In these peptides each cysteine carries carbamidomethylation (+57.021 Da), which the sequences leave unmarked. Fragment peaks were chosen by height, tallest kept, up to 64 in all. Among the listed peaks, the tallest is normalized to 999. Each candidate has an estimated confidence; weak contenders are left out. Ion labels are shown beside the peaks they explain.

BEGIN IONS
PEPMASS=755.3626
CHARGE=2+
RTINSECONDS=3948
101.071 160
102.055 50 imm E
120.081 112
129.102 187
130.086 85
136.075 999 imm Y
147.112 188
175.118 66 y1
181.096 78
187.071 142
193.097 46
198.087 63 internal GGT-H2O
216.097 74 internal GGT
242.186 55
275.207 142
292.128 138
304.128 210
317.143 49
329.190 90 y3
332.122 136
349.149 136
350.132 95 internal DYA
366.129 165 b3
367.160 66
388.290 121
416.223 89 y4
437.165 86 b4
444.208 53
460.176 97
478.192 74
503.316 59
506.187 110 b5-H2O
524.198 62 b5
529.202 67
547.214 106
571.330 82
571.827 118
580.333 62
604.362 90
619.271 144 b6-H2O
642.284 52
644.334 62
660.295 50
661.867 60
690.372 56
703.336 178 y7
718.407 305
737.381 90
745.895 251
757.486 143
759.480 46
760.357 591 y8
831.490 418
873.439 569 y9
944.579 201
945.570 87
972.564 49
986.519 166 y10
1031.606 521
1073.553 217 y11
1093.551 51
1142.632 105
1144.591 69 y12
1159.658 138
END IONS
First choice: SDYASIIGGTESPGR
ID confidence: 99%
Calculated mass: 1508.7107 Da
Explained intensity: 41%
Backbone bonds with an ion: 9 of 14
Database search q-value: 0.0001
Measured neutral mass: 1508.711 Da
Order not fixed by the main ion series: S1-Y3, G9-E11, P13-G14

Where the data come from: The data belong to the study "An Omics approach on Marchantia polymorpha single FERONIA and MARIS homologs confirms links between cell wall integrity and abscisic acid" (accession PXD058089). organism=Marchantia polymorpha. The sample: run type: fraction series; material: thallus with rhizoids; pooled conditions: Tak-1, Tak-2, Mpfer-1, Mpmri-1; extract: strong cation exchange fractionation; fraction: SCX fraction 6. The sample was digested using trypsin. These are HCD spectra acquired on Q Exactive Plus.